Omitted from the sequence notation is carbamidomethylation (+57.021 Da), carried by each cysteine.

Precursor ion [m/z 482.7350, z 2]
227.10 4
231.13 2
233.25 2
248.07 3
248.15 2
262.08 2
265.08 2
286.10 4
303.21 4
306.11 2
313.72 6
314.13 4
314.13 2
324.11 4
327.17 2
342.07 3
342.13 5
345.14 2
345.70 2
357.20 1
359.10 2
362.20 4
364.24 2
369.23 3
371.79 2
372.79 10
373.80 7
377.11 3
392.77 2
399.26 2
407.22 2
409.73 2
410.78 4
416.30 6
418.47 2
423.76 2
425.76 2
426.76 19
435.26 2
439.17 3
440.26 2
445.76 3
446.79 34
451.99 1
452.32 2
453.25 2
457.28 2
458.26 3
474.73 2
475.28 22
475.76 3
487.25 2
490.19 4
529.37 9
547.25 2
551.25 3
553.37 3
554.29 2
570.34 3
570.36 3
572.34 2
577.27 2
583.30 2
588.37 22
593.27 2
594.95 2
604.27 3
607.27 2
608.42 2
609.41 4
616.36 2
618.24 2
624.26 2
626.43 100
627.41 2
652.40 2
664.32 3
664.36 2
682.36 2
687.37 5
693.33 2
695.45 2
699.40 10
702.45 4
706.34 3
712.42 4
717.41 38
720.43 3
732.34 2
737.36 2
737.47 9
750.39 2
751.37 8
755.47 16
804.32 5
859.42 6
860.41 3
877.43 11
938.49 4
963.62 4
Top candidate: SCEILNTK
Confidence: 99%
Elemental formula: C39H69N11O15S
Calculated mass: 963.4695 Da
Error: -14.6 ppm
Share of listed intensity explained: 25%
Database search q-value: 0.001
Precursor neutral mass: 963.455 Da
Order taken from the database: T7-K8
What each peak is: y2-NH3 (231.13), b2 (248.07), y2 (248.15), b3-H2O (359.10), y3 (362.20), b3 (377.11), y4-H2O (457.28), y4-NH3 (458.26), y4 (475.28), b4 (490.19), y5-H2O (570.36), y5 (588.37), y6-H2O (699.40), y6 (717.41), y7-H2O (859.42), y7-NH3 (860.41), y7 (877.43)

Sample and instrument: Enzyme used for proteolysis: trypsin.